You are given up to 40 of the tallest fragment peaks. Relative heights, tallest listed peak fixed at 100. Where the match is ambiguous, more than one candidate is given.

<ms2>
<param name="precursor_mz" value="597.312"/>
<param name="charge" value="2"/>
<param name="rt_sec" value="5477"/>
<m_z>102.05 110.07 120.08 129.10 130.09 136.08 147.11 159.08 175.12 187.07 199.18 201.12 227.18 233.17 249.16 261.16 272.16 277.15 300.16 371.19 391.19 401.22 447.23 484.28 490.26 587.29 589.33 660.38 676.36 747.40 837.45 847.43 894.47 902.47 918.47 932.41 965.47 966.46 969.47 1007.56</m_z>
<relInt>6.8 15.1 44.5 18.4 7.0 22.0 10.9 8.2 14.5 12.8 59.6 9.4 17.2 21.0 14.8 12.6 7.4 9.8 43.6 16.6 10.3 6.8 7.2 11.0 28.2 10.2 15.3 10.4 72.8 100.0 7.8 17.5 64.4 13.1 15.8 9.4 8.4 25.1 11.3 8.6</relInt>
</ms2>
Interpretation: ADLFASVVSER
Match confidence: confident
PTMs: none; Elemental formula: C52H84N14O18; Theoretical neutral mass: 1192.6088 Da; Explained intensity: 58%; Bonds covered: 8 of 10; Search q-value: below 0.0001; Observed mass: 1192.609 Da; Order not shown by the fragments: A1-D2, S9-E10
Peak labels: 175.12 is y1, 391.19 is y3, 490.26 is y4, 589.33 is y5, 676.36 is y6, 747.40 is y7, 894.47 is y8, 1007.56 is y9, 187.07 is b2, 300.16 is b3, 447.23 is b4, 159.08 is a2, 272.16 is a3, 233.17 is LF-CO internal, 261.16 is LF internal, 102.05 is E immonium, 120.08 is F immonium

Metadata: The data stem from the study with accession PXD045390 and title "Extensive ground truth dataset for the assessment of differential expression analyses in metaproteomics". Enzymatic digestion was performed using trypsin. Peptides were fragmented with HCD and the spectra were recorded on Orbitrap Exploris 480.